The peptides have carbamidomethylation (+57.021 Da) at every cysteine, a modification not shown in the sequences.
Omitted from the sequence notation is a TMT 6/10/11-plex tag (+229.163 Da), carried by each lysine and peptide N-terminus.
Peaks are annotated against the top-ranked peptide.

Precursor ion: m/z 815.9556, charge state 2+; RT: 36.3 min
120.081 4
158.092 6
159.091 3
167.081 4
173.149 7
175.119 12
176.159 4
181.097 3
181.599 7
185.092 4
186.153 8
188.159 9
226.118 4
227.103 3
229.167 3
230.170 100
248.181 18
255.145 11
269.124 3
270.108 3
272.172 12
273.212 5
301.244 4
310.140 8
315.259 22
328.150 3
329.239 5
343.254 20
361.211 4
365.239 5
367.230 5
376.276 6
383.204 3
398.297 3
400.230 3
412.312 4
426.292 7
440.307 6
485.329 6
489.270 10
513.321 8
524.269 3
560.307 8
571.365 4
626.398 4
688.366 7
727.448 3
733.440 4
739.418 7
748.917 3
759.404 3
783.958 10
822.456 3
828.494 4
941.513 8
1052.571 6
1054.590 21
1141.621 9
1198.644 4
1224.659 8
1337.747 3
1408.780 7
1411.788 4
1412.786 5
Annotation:
mz,ion
158.092,y1-NH3
175.119,y1
230.170,whole tag
255.145,y2-NH3
272.172,y2
310.140,internal PET-H2O
315.259,a1
328.150,internal PET
343.254,b1
383.204,y3-NH3
400.230,y3
426.292,b2-CH4SO
513.321,b3-CH4SO
626.398,y5
727.448,y6
739.418,b5-CH4SO
783.958,prec-CH4SO++
828.494,y7
941.513,b7-CH4SO
1054.590,y9
1141.621,y10
1224.659,y11-CH4SO
Rank 1: LM[Oxidation]SPETTLLQPR, confident
Mods: oxidation on M2
Monoisotopic mass: 1629.8963 Da
Precursor mass error: +0.2 ppm
Matched intensity: 57%
Cleavages seen: 9 of 11
Source protein: DEP domain containing MTOR-interacting protein (Deptor, F1M8Y4)
Protein positions: 143-154
Species: Rattus norvegicus
Observed mass: 1629.897 Da
Order not fixed by the main ion series: P4-E5

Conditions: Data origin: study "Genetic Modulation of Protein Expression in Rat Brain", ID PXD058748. Species: Rattus norvegicus. The sample: material: whole brain. The peptides come from proteins digested with trypsin. How were the spectra acquired? On Orbitrap Fusion, using HCD.